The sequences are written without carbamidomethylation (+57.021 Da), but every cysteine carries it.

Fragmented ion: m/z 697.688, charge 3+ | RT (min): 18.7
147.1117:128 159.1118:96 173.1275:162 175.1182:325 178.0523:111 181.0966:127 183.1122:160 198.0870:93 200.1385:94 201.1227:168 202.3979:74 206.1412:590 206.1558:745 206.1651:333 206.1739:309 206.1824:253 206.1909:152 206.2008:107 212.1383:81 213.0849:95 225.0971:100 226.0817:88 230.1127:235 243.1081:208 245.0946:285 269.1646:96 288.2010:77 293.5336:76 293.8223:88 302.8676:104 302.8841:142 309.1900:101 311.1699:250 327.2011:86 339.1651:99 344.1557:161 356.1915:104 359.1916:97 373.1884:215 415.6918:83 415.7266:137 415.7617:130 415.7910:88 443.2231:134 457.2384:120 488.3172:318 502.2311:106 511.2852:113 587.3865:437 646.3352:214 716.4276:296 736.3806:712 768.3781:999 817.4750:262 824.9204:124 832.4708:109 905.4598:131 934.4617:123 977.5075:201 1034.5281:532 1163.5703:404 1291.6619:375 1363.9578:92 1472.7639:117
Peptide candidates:
1) VTQNLPM[+15.9949]KEGCTEVSLLR (secure, 99%)
Theoretical neutral mass: 2090.0500 Da | Protein: Heterogeneous nuclear ribonucleoprotein U-like protein 2 (Hnrnpul2, Q00PI9) | Location: 296-313 | Protein's organism: Mus musculus | Observed mass: 2090.042 Da | Stretches of unproven order: V1-T2, Q3-N4, P6-M7, S15-L16
Explained peaks:
173.1275: a2
175.1182: y1
183.1122: b2-18
201.1227: b2
230.1127: int(TQ)
243.1081: int(QN)
245.0946: int(PM[+15.9949])
288.2010: y2
311.1699: b3-18
344.1557: int(TQN)
356.1915: int(QNL)
373.1884: int(PM[+15.9949]K)
443.2231: b4
457.2384: int(TQNL)
488.3172: y4
502.2311: int(PM[+15.9949]KE)
587.3865: y5
646.3352: y11^2
716.4276: y6
736.3806: y13-64^2
768.3781: y13^2
817.4750: y7
824.9204: y14^2
977.5075: y8
1034.5281: y9
1163.5703: y10
1291.6619: y11

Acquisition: The biological material was derived from Mus musculus. Protease used: trypsin. Instrument used: Q Exactive. Fragmentation used: HCD.